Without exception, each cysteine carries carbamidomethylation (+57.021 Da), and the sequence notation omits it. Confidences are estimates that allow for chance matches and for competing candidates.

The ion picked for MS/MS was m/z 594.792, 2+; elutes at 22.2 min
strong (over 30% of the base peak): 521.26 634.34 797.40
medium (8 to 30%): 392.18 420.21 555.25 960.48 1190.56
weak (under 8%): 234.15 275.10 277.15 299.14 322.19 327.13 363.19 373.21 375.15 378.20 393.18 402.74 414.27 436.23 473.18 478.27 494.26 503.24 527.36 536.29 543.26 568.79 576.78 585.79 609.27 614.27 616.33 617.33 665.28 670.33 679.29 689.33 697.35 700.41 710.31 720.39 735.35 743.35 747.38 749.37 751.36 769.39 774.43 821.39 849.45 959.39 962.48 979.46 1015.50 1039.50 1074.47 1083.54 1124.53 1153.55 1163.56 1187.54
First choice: (fo)-SIYYITGESK
Match probability: 85%
Runners-up: something unlisted (confidence 15%)
Modified residues: formylation on the N-terminus; Formula: C54H81N11O19; Bond coverage: 7 of 9; Protein: Heat shock protein HSP 90-beta (Hsp90ab1, P11499); Protein positions: 482-491; Measured neutral mass: 1187.569 Da; Stretches of unproven order: S1-I2, S9-K10
Assigned peaks: y2 = 234.15 | y3 = 363.19 | y4 = 420.21 | y5 = 521.26 | y6 = 634.34 | y7 = 797.40 | y8 = 960.48 | b3 = 392.18 | b4 = 555.25 | b6 = 769.39 | y5-H2O = 503.24 | y6-H2O = 616.33 | b6-H2O = 751.36 | prec-H2O²⁺ = 585.79 | int(YY-CO) = 299.14 | int(YY) = 327.13 | int(TGES) = 375.15

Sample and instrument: Sample: Mus musculus. Sample details: extract: BONCAT-labelled protein enrichment (DBCO beads). Cleaved with trypsin. Analysis was carried out on timsTOF Pro.